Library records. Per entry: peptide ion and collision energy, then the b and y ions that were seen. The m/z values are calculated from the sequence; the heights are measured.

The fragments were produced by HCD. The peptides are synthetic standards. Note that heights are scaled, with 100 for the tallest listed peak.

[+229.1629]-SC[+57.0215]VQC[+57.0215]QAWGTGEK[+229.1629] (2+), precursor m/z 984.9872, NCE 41
317.202 41 b1
376.276 58 y1
477.233 100 b2
505.318 13 y2
562.340 36 y3
576.301 53 b3
663.387 19 y4
704.360 60 b4
720.409 55 y5
864.391 32 b5
906.488 28 y6
977.525 17 y7
992.449 49 b6
1063.486 31 b7
1105.584 4 y8
1249.566 4 b8
1265.615 6 y9
1306.587 3 b9
1393.673 2 y10
1407.635 1 b10

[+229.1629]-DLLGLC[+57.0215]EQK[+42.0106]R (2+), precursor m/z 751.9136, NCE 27
175.119 54 y1
345.197 100 b1
458.281 67 b2
473.283 53 y3
571.365 82 b3
628.387 32 b4
664.858 15 b9^2
741.471 51 b5
762.356 29 y5
875.440 9 y6
901.501 14 b6
932.462 76 y7
1030.544 39 b7
1045.546 41 y8
1158.630 65 y9
1328.708 15 b9

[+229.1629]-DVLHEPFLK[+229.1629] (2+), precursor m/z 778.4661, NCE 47
345.197 100 b1
376.276 25 y1
444.266 57 b2
489.360 11 y2
557.350 38 b3
636.428 6 y3
694.409 10 b4
733.481 16 y4
823.451 3 b5
862.524 2 y5

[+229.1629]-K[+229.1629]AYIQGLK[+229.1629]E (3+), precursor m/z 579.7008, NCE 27
294.218 11 b1^2
329.736 11 b2^2
411.268 78 b3^2
467.810 78 b4^2
505.318 33 y2
531.839 100 b5^2
560.350 33 b6^2
616.892 33 b7^2
675.424 56 y4
803.482 33 y5
916.567 22 y6